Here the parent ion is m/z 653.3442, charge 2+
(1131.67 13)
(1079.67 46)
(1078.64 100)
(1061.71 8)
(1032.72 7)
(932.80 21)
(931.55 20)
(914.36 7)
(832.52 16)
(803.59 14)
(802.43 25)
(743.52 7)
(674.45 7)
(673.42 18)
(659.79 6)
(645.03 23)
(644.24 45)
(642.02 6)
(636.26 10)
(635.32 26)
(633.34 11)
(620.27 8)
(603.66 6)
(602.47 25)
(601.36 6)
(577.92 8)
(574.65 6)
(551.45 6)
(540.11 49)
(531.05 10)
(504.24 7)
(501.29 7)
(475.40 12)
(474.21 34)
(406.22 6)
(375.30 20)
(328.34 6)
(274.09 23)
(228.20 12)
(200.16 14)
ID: NIFEEAQSLVR - high, 99%
Precursor mass error: +1.1 ppm
Taxon: Homo sapiens
Measured neutral mass: 1304.674 Da
Specificity: one end was not made by the enzyme
Residues whose order the peaks leave open: N1-I2, S8-L9
Marked peaks: 200.16 is a2, 228.20 is b2, 328.34 is y6-H2O²⁺, 375.30 is b3, 474.21 is y4, 475.40 is y4+i, 504.24 is b4, 531.05 is y9-H2O²⁺, 540.11 is y9²⁺, 602.47 is y5, 603.66 is y5+i, 633.34 is b5, 644.24 is prec-H2O²⁺, 673.42 is y6, 674.45 is y6+i, 802.43 is y7, 803.59 is y7+i, 832.52 is b7, 931.55 is y8, 1032.72 is b9, 1078.64 is y9, 1079.67 is y9+i, 1131.67 is b10

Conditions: Species: Homo sapiens. For digestion, trypsin was used. These are CID spectra acquired on LTQ Orbitrap Velos. MS2 resolution: low (0.5 m/z tolerance).